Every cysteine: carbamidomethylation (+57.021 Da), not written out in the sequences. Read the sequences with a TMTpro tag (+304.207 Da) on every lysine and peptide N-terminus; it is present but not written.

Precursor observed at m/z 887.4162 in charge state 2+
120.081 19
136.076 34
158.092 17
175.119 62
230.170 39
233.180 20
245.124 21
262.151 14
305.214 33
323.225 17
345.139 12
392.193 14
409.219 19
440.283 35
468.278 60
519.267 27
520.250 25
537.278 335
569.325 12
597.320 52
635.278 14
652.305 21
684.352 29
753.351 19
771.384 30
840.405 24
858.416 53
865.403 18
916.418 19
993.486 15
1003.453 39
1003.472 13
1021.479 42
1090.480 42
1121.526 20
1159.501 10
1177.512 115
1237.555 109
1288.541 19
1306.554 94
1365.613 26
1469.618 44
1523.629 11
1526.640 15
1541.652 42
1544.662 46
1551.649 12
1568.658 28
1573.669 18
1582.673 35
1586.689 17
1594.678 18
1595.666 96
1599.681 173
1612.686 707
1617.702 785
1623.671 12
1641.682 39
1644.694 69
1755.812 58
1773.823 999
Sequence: YESSSYTDQFSR
Probability correct: 0.99
Close rivals: none
Molecular formula: C71[13C]7H113N17[15N]2O28 | Matched intensity: 53% | Cleavages seen: 11 of 11 | Protein: Tight junction protein ZO-1 (Tjp1, A0A0G2K2P5) | Location: 1061-1072 | Species: Rattus norvegicus | Precursor neutral mass: 1772.818 Da | Order not fixed by the main ion series: none
Matched peaks:
| m/z | ion |
|---|---|
| 120.08 | imm F |
| 136.08 | imm Y |
| 158.09 | y1-NH3 |
| 175.12 | y1 |
| 245.12 | y2-NH3 |
| 262.15 | y2 |
| 305.21 | cleaved tag |
| 345.14 | internal TDQ |
| 392.19 | y3-NH3 |
| 409.22 | y3 |
| 440.28 | a1 |
| 468.28 | b1 |
| 519.27 | y4-H2O |
| 520.25 | y4-NH3 |
| 537.28 | y4 |
| 569.33 | a2 |
| 597.32 | b2 |
| 635.28 | y5-NH3 |
| 652.31 | y5 |
| 684.35 | b3 |
| 753.35 | y6 |
| 771.38 | b4 |
| 840.41 | b5-H2O |
| 858.42 | b5 |
| 916.42 | y7 |
| 993.49 | a6 |
| 1003.45 | y8 |
| 1003.47 | b6-H2O |
| 1021.48 | b6 |
| 1090.48 | y9 |
| 1159.50 | y10-H2O |
| 1177.51 | y10 |
| 1237.56 | b8 |
| 1288.54 | y11-H2O |
| 1306.55 | y11 |
| 1365.61 | b9 |
| 1582.67 | b11-NH3 |
| 1773.82 | p |

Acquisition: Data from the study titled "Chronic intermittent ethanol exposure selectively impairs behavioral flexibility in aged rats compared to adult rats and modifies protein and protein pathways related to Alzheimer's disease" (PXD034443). Sample source (organism): Rattus norvegicus. Recorded for this sample: material: hippocampus; time: young adult (8 weeks old at start); tmt mix: ethanol gavage and water gavage rats; fraction: 15. The protein sample was treated with trypsin for digestion. The mass spectrometer was Q Exactive HF.